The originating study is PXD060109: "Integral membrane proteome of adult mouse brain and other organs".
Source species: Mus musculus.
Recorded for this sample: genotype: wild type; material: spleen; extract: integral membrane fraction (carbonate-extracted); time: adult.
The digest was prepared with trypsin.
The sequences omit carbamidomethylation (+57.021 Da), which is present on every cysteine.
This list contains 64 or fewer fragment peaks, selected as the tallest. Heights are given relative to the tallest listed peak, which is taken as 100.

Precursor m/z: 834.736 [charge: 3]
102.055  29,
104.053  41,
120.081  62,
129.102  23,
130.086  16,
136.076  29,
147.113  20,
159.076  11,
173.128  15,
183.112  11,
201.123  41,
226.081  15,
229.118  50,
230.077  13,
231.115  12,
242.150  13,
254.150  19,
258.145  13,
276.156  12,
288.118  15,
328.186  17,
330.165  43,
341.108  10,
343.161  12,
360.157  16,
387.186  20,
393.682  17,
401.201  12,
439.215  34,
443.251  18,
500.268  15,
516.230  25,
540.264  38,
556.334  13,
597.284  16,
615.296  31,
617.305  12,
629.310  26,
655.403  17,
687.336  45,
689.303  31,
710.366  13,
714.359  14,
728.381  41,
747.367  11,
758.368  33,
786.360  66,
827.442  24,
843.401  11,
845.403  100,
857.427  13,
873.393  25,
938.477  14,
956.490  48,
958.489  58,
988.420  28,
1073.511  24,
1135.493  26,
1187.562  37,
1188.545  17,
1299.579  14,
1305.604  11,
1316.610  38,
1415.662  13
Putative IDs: {"ISAEVEVVEMVENDISAFTYEK": "99%"}
Mods: none
Formula: C110H172N24O40S
Calculated monoisotopic mass: 2501.1883 Da
Share of listed intensity explained: 70%
Neutral mass: 2501.186 Da
Residues whose order the peaks leave open: I1-S2, A3-E4
Matched peaks:
  845.40 y7
  120.08 imm F
  958.49 y8
  229.12 internal-EV
  956.49 b9
  687.34 y5
  201.12 b2
  104.05 imm M
  728.38 b7
  540.26 y4
  1316.61 y11
  1187.56 y10
  439.22 y3
  758.37 y6
  136.08 imm Y
  102.06 imm E
  629.31 b6
  827.44 b8
  1073.51 y9
  129.10 y1-18
  147.11 y1
  387.19 internal-SAEV
  254.15 b3-18
  328.19 internal-VEV
  130.09 y1-17
  360.16 internal-VEM
  173.13 a2
  288.12 internal-SAE
  500.27 b5
  1299.58 y11-17
  938.48 b9-18
  258.15 y2-18
  710.37 b7-18
  230.08 internal-ND
  1415.66 y12
  401.20 b4
  343.16 internal-VEN
  276.16 y2
  231.12 internal-MV
  183.11 b2-18
  159.08 internal-SA